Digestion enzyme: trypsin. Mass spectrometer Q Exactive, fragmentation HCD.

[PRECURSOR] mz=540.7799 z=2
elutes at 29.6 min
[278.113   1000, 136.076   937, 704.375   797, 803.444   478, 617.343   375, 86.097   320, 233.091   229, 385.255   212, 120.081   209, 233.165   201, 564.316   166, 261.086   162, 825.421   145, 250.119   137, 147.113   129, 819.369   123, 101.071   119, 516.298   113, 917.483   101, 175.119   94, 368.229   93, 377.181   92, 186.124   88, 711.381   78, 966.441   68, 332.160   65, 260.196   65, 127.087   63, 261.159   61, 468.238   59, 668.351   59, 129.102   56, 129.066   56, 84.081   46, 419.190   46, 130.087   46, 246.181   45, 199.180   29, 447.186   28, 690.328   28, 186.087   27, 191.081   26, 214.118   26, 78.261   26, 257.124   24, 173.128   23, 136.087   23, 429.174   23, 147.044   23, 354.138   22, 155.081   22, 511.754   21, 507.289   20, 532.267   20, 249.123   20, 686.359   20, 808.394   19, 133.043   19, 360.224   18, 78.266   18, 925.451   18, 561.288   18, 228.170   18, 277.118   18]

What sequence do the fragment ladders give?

From precursor m/z 540.7799 and charge 2+, the neutral mass comes to 1079.545 Da.

Starting from water plus a proton (19.018), the y series reads from the C-terminus:
y1 175.119: +156.101 = R
y3 385.255: +210.136 = maybe L/I + P; order not shown
y4 516.298: +131.043 = M
y5 617.343: +101.045 = T
y6 704.375: +87.032 = S
y7 803.444: +99.069 = V
y8 917.483: +114.039 = N
MH+ - last y ion: 163.07 = Y

Take a proton (1.007) as the start and read the b series from the N-terminus:
b2 278.113: +277.106 = maybe N + Y; order not shown
b3 377.181: +99.068 = V

From these steps alone: YNVSTM{210.136}R.

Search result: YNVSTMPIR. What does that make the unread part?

PI accounts for the 210.136 gap (calc. 210.137).
The whole peptide comes to 1079.543 Da, against 1079.545 measured.

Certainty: 0.99
Ions assigned:
imm. L/I 86.097
imm. Y 136.076
y1 175.119
internal NV-CO 186.124
internal NV 214.118
a2 250.119
b2-NH3 261.086
b2 278.113
y3-NH3 368.229
b3 377.181
y3 385.255
b4-NH3 447.186
y4 516.298
precursor-NH3++ 532.267
y5 617.343
y6-H2O 686.359
y6 704.375
y7 803.444
y8 917.483
Likely also present: AGQNFGFNVK [z=2] - b2 129.066, y1 147.113, y2 246.181, b3 257.124, y3 360.224, y4 507.289, y5 564.316, y6 711.381, y7 825.421